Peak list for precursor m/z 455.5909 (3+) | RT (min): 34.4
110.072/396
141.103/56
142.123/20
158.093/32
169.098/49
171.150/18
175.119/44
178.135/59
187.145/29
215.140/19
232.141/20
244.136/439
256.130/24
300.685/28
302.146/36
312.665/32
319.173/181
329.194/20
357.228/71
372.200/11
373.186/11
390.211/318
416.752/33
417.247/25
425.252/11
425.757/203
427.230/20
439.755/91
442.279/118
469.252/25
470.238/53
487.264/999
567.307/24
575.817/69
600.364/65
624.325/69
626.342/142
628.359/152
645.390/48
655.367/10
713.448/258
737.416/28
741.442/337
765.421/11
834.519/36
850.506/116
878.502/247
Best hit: LTARWIHPASGR - 0.99
Modifications: none
Calculated monoisotopic mass: 1363.7473 Da
Precursor mass error: +2.6 ppm
Share of listed intensity explained: 88%
Cleavages seen: 10 of 11
Measured neutral mass: 1363.751 Da
Fragment matches:
  110.07 immonium H
  141.10 int. PA-CO
  158.09 y1-NH3
  169.10 int. PA
  175.12 y1
  187.15 a2
  215.14 b2
  232.14 y2
  244.14 y5++
  256.13 int. PAS
  302.15 y3-NH3
  312.67 y6++
  319.17 y3
  329.19 int. TAR
  372.20 y4-H2O
  373.19 y4-NH3
  390.21 y4
  425.25 b4-NH3
  439.76 b7++
  442.28 b4
  469.25 y5-H2O
  470.24 y5-NH3
  487.26 y5
  575.82 y10++
  600.36 a5
  624.33 y6
  626.34 y11++
  628.36 b5
  713.45 a6
  741.44 b6
  850.51 a7
  878.50 b7

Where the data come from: Derived from Homo sapiens. The proteins underwent trypsin digestion. These are HCD spectra.